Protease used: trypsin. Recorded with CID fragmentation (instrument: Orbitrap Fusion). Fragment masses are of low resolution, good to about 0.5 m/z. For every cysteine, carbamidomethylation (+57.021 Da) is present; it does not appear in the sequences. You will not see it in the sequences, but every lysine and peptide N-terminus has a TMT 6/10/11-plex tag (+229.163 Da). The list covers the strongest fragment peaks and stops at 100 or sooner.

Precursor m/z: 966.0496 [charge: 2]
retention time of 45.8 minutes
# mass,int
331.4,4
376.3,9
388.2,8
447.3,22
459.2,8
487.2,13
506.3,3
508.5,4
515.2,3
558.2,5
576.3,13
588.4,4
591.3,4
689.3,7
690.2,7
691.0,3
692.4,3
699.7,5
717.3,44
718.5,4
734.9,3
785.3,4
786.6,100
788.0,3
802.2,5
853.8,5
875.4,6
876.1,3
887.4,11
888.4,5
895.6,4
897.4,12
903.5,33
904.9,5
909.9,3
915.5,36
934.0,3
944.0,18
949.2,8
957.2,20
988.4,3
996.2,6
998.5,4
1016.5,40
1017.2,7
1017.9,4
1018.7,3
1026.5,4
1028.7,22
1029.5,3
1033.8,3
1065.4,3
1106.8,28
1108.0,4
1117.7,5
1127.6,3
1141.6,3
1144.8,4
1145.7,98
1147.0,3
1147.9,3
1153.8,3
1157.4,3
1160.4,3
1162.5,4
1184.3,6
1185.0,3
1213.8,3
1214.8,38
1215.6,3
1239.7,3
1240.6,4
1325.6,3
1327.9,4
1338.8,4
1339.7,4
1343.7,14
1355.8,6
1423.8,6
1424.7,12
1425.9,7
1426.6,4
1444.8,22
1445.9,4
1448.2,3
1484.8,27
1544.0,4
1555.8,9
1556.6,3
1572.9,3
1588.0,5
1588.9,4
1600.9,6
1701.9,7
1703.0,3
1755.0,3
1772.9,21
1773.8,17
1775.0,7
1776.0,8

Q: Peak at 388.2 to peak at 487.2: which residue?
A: The match is valine (V): gap 99.0, residue mass 99.1.

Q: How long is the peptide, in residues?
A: Residues: 13.

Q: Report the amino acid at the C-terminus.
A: Lysine, symbol K.

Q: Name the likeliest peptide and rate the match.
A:
1. TGVTEWLEPLEAK 99%

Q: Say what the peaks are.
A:
331.4 b1
376.3 y1
388.2 b2
447.3 y2
459.2 a3
487.2 b3
576.3 y3
588.4 b4
717.3 b5
718.5 b5 isotope
786.6 y5
897.4 y6-H2O
903.5 b6
915.5 y6
957.2 precursor-H2O 2+
998.5 b7-H2O
1016.5 b7
1028.7 y7
1127.6 b8-H2O
1145.7 b8
1214.8 y8
1215.6 y8 isotope
1343.7 y9
1355.8 b10
1444.8 y10
1445.9 y10 isotope
1484.8 b11
1544.0 y11
1555.8 b12
1556.6 b12 isotope
1600.9 y12

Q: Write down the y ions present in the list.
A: y1, y2, y3, y5, y6, y7, y8, y9, y10, y11 and y12.

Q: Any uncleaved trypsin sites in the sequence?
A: No, none.

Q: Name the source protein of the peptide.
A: Protein zwilch homolog (ZWILCH, Q9H900), residues 281 to 293.